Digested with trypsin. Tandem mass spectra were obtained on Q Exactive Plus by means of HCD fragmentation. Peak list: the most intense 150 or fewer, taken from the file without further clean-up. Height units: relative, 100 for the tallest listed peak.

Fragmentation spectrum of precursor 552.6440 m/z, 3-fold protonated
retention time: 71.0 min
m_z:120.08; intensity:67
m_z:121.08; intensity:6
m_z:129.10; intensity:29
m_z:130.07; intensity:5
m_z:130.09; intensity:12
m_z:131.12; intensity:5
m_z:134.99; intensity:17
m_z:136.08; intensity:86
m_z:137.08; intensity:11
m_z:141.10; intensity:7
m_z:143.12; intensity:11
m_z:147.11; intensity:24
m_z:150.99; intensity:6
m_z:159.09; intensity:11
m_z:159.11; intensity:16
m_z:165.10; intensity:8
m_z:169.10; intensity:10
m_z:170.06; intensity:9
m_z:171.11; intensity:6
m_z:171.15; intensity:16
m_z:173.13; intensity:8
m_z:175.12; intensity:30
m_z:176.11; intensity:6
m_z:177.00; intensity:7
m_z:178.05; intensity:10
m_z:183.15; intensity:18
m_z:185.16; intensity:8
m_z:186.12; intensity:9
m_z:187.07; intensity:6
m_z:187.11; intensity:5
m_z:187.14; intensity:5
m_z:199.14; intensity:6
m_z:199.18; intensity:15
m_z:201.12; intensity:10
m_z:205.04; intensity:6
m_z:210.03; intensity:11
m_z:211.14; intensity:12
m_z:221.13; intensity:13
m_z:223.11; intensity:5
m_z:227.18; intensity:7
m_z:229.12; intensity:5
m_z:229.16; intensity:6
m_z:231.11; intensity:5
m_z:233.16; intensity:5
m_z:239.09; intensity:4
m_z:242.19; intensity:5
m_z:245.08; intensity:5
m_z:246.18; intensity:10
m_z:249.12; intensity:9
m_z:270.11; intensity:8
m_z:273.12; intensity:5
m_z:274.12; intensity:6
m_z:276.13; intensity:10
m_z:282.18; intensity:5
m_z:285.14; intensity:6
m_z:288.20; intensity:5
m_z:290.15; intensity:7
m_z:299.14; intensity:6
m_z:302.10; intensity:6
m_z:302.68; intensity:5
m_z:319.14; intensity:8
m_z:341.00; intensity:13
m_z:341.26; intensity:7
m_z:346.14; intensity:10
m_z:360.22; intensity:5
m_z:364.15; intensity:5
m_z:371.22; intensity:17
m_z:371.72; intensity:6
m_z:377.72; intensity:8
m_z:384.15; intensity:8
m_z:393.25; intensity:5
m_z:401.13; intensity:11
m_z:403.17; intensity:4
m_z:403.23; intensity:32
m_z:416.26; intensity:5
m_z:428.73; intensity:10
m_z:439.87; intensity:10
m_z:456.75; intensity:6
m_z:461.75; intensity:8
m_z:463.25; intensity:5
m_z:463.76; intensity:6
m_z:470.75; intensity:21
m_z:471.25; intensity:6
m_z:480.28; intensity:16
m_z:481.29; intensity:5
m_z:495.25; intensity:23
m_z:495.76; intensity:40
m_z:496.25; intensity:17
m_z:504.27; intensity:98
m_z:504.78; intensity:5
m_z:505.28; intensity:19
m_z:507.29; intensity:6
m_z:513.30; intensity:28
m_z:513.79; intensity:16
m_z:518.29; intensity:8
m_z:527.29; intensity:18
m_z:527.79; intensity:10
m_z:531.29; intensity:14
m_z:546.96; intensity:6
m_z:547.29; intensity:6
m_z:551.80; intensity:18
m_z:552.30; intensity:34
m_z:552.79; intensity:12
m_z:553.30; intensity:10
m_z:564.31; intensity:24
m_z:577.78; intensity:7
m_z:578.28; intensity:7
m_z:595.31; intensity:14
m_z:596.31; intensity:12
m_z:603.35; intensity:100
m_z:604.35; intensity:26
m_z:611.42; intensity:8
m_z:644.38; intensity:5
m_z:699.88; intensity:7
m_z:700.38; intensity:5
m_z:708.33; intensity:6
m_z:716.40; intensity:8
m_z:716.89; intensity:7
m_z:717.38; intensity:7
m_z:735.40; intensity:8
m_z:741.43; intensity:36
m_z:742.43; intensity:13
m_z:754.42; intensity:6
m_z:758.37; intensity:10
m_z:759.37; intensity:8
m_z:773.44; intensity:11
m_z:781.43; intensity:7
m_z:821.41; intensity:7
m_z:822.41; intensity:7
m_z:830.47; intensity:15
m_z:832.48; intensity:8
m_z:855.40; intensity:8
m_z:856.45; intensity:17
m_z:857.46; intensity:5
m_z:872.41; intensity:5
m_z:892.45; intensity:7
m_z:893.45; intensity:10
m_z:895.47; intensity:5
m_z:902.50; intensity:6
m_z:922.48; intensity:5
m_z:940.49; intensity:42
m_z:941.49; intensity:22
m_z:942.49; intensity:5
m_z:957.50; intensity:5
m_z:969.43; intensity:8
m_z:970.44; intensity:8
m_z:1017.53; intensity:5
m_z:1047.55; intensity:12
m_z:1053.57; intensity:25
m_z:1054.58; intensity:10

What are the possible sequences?
IKHFIDEGIVTLDR (0.99)

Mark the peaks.
120.08: immonium F; 121.08: immonium F isotope; 175.12: y1+; 242.19: b2+; 273.12: y2-NH3+; 290.15: y2+; 302.10: DEG internal; 377.72: b6++; 403.23: y3+; 461.75: b8-H2O++; 470.75: b8++; 471.25: b8++ isotope; 504.27: y4+; 518.29: b9-H2O++; 527.29: b9++; 527.79: b9++ isotope; 546.96: precursor-NH3+++; 603.35: y5+; 604.35: y5+ isotope; 754.42: b6+; 773.44: y7+; 902.50: y8+; 922.48: b8-H2O+; 940.49: b8+; 941.49: b8+ isotope; 942.49: b8+ 2nd isotope; 1017.53: y9+; 1053.57: b9+; 1054.58: b9+ isotope
Probably co-isolated: KLVYYGGNYDSFVK/3 at m/z 551.62, with 147.11: y1+; 246.18: y2+; 341.26: b3+; 393.25: y3+; 480.28: y4+; 595.31: y5+; 758.37: y6+; 781.43: b7+; 872.41: y7+; 895.47: b8+